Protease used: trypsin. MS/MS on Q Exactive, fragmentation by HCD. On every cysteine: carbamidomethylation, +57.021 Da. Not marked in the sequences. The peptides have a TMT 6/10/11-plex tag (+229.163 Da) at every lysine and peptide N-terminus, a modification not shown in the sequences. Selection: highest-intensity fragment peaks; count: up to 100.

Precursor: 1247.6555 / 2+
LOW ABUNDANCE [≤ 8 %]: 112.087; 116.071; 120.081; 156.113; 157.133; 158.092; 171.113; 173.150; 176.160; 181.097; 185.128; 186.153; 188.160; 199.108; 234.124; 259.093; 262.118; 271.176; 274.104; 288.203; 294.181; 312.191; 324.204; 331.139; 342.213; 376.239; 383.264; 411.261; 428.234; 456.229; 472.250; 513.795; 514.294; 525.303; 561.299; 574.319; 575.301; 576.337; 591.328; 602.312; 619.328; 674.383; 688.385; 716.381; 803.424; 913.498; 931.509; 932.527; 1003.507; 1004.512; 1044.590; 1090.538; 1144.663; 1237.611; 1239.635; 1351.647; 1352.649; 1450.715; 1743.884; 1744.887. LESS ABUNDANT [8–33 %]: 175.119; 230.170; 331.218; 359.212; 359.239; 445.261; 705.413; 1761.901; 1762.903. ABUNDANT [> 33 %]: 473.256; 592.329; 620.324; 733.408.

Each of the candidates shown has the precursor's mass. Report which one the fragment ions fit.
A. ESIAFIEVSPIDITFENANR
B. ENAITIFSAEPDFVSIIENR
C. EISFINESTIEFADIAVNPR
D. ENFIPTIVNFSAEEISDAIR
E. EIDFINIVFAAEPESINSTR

Candidate D, ENFIPTIVNFSAEEISDAIR. Matched b and y ions: 2 for A, 3 for B, 2 for C, 18 for D and 2 for E.

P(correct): 0.99
Explained peaks: y(1) = 175.12, y(2) = 288.20, y(3) = 359.24, y(5) = 561.30, y(6) = 674.38, y(7) = 803.42, y(9) = 1003.51, y(10) = 1090.54, y(11) = 1237.61, y(12) = 1351.65, y(13) = 1450.72, y(16) = 1761.90, b(1) = 359.21, b(2) = 473.26, b(3) = 620.32, b(4) = 733.41, b(6) = 931.51, b(7) = 1044.59, y(1)-NH3 = 158.09, y(2)-NH3 = 271.18, y(3)-NH3 = 342.21, y(16)-H2O = 1743.88, y(16)-NH3 = 1744.89, b(2)-NH3 = 456.23, b(3)-H2O = 602.31, b(4)-NH3 = 716.38, b(6)-H2O = 913.50, a(1) = 331.22, a(2) = 445.26, a(3) = 592.33, a(4) = 705.41, int(AI-CO) = 157.13, int(PT-CO) = 171.11, int(PT-H2O) = 181.10, int(AI) = 185.13, int(PT) = 199.11, int(NF-CO) = 234.12, int(EE) = 259.09, int(NF) = 262.12, int(SDA) = 274.10, int(IPT-H2O) = 294.18, int(IPT) = 312.19, int(PTIV) = 411.26, int(PTIVN) = 525.30, R-NH3 immonium = 112.09, F immonium = 120.08, whole tag = 230.17, y(9)+i = 1004.51, y(12)+i = 1352.65, y(16)+i = 1762.90